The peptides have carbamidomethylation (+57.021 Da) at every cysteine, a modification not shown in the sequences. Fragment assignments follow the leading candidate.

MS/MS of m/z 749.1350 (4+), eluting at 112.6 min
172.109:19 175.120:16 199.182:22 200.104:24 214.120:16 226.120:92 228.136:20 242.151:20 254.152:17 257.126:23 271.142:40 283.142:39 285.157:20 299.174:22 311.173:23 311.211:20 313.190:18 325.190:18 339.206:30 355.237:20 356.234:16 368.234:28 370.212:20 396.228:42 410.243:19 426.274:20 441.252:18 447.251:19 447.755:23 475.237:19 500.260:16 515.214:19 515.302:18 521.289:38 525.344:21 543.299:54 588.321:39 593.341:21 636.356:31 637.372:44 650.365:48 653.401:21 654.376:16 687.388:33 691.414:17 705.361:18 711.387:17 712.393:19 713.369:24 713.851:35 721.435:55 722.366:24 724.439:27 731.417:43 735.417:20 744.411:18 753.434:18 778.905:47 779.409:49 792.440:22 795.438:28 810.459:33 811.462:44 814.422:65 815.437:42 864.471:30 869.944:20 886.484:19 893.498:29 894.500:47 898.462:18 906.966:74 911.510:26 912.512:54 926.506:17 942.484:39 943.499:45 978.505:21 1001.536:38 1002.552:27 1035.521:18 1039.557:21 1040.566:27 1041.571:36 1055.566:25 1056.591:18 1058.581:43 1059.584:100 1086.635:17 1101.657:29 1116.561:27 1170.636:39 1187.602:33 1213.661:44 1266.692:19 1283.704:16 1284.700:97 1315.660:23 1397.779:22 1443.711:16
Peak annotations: 175.120 y(1) | 199.182 a(2) | 200.104 internal AAG | 257.126 internal AGQ | 271.142 internal QAA | 299.174 internal QAV | 313.190 internal LQA | 355.237 b(3) | 356.234 y(3)-NH3 | 370.212 internal LQQ | 426.274 b(4) | 441.252 internal QALQ | 525.344 b(5) | 653.401 b(6) | 713.369 y(12)-H2O 2+ | 713.851 y(12)-NH3 2+ | 722.366 y(12) 2+ | 724.439 b(7) | 778.905 y(13) 2+ | 779.409 y(13) 2+ M+1 | 814.422 y(14) 2+ | 864.471 y(7) | 869.944 y(15)-NH3 2+ | 898.462 y(16)-NH3 2+ | 906.966 y(16) 2+ | 942.484 y(17) 2+ | 1001.536 y(8) | 1035.521 y(19) 2+ | 1039.557 b(10) | 1116.561 y(9) | 1187.602 y(10) | 1315.660 y(11) | 1443.711 y(12)
Matches:
1) ILQAVQAAEDAAGQALQQADHTW(diox)ATVVR [75%]
Neutral mass: 2992.511 Da

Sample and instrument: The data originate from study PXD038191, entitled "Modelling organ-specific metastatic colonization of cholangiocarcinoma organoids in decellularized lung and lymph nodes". Origin (species): Homo sapiens. Sample conditions: material: decellularized lung tissue. The proteins had been digested by trypsin. Instrument: Orbitrap Fusion Lumos, HCD.